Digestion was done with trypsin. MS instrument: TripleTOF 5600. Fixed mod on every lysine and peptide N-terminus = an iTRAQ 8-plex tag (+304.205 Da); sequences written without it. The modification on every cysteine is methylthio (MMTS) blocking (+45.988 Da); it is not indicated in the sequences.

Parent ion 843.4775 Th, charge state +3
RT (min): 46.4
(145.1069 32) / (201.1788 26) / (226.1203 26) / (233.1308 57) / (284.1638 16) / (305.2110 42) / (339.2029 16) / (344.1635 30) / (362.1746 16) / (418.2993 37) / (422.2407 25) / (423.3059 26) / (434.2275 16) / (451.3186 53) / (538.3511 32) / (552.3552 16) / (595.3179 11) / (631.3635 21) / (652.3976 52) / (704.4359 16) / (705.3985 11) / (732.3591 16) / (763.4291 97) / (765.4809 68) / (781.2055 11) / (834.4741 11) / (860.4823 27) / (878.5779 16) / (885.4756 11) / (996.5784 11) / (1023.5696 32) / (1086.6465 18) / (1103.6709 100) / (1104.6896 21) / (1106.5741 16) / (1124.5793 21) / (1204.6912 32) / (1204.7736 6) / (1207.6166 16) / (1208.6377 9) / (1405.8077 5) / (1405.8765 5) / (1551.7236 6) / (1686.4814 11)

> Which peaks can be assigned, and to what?
y1 = 451.32, y2 = 538.35, y3 = 652.40, y4 = 765.48, y5 = 878.58, y7 = 1103.67, b1 = 418.30, b5 = 763.43, b6 = 860.48, b8 = 1124.58, y7-NH3 = 1086.65, b4-H2O = 631.36, b8-H2O = 1106.57, b9-H2O = 1207.62, int. PQ = 226.12, int. PQI = 339.20, int. PYT-H2O = 344.16, int. PYT = 362.17

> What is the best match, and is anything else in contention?
- LSGSNPYTTVTPQIINSK 99%

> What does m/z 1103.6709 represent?
m/z: 1103.6709 | Ion: y7 | Description: the last 7 residues (PQIINSK), charge 1+